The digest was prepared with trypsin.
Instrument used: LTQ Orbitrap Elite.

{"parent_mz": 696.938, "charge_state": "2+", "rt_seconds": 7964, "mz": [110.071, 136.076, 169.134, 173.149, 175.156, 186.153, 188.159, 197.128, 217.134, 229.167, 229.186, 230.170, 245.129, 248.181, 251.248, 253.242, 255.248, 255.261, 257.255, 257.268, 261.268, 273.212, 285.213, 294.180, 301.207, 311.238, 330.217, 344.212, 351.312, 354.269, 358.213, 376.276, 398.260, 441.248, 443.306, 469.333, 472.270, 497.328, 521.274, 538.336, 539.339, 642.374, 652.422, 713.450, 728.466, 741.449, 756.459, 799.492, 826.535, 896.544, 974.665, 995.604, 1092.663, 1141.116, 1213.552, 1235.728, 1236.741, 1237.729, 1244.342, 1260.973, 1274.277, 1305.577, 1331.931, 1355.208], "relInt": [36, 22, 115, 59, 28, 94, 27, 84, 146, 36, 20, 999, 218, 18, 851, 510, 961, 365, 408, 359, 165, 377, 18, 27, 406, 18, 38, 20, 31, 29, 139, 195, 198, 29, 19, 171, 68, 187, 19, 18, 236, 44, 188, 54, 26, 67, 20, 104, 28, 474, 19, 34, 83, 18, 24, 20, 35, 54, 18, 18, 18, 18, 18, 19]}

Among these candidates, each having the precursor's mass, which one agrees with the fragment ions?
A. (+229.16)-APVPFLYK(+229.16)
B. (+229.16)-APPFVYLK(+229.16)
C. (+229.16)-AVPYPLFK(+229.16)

Choose A, (+229.16)-APVPFLYK(+229.16). Matched b and y fragment ions: 11 for A, 8 for B and 5 for C.

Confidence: 99%
Ions assigned: 376.276 is y1, 539.339 is y2, 652.422 is y3, 799.492 is y4, 896.544 is y5, 995.604 is y6, 1092.663 is y7, 301.207 is b1, 398.260 is b2, 497.328 is b3, 741.449 is b5, 273.212 is a1, 469.333 is a3, 713.450 is a5, 294.180 is int(PVP), 358.213 is int(PFL), 441.248 is int(PVPF), 521.274 is int(PFLY), 136.076 is imm(Y), 230.170 is tag ion